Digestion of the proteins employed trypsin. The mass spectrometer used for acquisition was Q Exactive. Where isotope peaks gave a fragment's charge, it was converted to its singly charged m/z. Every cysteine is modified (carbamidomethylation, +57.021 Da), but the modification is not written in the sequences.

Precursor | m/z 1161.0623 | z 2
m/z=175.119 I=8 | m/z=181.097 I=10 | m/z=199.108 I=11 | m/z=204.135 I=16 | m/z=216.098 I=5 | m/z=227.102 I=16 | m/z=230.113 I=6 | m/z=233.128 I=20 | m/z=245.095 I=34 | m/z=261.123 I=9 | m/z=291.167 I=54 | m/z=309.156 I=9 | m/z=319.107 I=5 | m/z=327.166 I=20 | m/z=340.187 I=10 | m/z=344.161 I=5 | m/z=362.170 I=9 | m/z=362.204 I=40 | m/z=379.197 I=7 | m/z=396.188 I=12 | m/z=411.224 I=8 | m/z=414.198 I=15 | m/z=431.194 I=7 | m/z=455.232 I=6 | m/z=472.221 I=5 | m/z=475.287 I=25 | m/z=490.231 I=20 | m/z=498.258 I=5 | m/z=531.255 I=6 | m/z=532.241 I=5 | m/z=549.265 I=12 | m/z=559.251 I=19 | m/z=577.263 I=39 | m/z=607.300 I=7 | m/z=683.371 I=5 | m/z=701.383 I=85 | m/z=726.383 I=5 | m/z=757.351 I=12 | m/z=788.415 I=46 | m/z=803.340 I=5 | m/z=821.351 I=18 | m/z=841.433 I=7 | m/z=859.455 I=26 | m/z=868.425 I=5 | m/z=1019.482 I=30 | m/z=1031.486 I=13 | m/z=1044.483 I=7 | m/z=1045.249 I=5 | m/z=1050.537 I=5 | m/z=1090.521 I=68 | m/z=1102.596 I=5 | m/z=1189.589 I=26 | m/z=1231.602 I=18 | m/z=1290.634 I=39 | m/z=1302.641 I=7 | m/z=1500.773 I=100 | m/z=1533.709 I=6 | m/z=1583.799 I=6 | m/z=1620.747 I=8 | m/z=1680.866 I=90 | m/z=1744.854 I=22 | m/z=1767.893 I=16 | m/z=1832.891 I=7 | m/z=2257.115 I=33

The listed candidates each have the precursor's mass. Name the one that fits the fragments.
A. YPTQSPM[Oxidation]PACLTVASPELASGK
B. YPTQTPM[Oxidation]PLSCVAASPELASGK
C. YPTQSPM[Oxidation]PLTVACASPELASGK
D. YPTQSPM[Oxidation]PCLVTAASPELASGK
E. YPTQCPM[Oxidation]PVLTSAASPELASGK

Final answer: C, YPTQSPM[Oxidation]PLTVACASPELASGK.

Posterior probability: 0.99
Explained peaks: 1500.773 -> y(15), 1680.866 -> y(17)-CH4SO, 701.383 -> y(7), 1090.521 -> y(11), 291.167 -> y(3), 788.415 -> y(8), 362.204 -> y(4), 577.263 -> b(5), 1290.634 -> y(13), 245.095 -> int. PM[Oxidation], 1019.482 -> y(10), 859.455 -> y(9), 1189.589 -> y(12), 475.287 -> y(5), 1744.854 -> y(17), 233.128 -> a(2), 490.231 -> b(4), 327.166 -> int. PTQ, 559.251 -> b(5)-H2O, 1231.602 -> b(11), 821.351 -> b(7), 204.135 -> y(2), 227.102 -> int. PE, 1767.893 -> y(18)-CH4SO, 414.198 -> int. PTQS, 1031.486 -> b(9), 757.351 -> b(7)-CH4SO, 549.265 -> a(5), 199.108 -> int. PT, 340.187 -> int. PEL, 181.097 -> int. PT-H2O, 261.123 -> b(2), 309.156 -> int. PTQ-H2O, 362.170 -> b(3), 1620.747 -> b(15), 411.224 -> int. PELA, 1302.641 -> b(12), 230.113 -> int. TQ, 455.232 -> int. PM[Oxidation]PL, 1533.709 -> b(14), 683.371 -> y(7)-H2O, 319.107 -> int. CAS, 216.098 -> int. QS, 344.161 -> b(3)-H2O, 803.340 -> b(7)-H2O, 472.221 -> b(4)-H2O, 498.258 -> int. PELAS